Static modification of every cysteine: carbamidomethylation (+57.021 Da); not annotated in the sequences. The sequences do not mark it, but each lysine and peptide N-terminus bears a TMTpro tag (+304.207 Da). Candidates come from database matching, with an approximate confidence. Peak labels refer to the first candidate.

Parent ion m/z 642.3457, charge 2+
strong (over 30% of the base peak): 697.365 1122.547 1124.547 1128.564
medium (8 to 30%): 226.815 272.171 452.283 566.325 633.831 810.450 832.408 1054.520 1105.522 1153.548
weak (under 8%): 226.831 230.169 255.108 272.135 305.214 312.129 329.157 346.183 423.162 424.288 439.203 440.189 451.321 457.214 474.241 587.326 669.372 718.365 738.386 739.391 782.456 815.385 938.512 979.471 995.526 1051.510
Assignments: 346.183 [y(3)], 474.241 [y(4)], 587.326 [y(5)], 718.365 [y(6)], 832.408 [y(7)], 452.283 [b(1)], 566.325 [b(2)], 697.365 [b(3)], 810.450 [b(4)], 938.512 [b(5)], 995.526 [b(6)], 272.135 [y(2)-NH3], 329.157 [y(3)-NH3], 457.214 [y(4)-NH3], 815.385 [y(7)-NH3], 424.288 [a(1)], 669.372 [a(3)], 782.456 [a(4)], 633.831 [parent-NH3^2], 305.214 [cleaved tag]
Shortlist:
#1 FNMIQGNR: 0.99
Mods: only the fixed ones; Molecular formula: C49[13C]7H91N15[15N]2O15S; Monoisotopic mass: 1282.6777 Da; Error: -0.6 ppm; Explained intensity: 32%; Backbone bonds with an ion: 6 of 7

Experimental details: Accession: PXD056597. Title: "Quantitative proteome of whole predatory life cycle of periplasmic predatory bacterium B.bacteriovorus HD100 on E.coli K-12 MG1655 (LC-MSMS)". Sample from Bdellovibrio bacteriovorus HD100. For digestion, trypsin was used. Spectra from Orbitrap Fusion Lumos.